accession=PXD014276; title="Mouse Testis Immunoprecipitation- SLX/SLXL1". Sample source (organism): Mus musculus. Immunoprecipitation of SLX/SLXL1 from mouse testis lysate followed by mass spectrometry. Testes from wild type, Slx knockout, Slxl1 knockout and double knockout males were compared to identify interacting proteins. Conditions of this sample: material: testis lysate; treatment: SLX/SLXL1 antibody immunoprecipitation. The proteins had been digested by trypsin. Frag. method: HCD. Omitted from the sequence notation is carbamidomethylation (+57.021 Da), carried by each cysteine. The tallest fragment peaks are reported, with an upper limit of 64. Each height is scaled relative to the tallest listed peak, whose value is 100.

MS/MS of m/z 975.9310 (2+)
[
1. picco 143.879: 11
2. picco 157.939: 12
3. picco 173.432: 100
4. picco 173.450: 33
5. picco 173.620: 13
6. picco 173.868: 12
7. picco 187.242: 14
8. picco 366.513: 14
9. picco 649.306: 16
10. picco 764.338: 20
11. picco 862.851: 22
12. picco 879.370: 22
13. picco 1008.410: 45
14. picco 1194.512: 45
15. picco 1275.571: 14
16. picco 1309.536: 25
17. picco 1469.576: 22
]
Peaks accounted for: 1008.41 is y9; 1194.51 is y11; 1309.54 is y12; 862.85 is y16²⁺; 1469.58 is y13; 879.37 is y8; 764.34 is y7; 649.31 is y6
Ranked matches:
1. LIGPTCDSVEDDMNASAR - probable
Elemental formula: C77H127N23O32S2 | Precursor error: +0.8 ppm | Order not shown by the fragments: G3-T5, S8-V9, M13-R18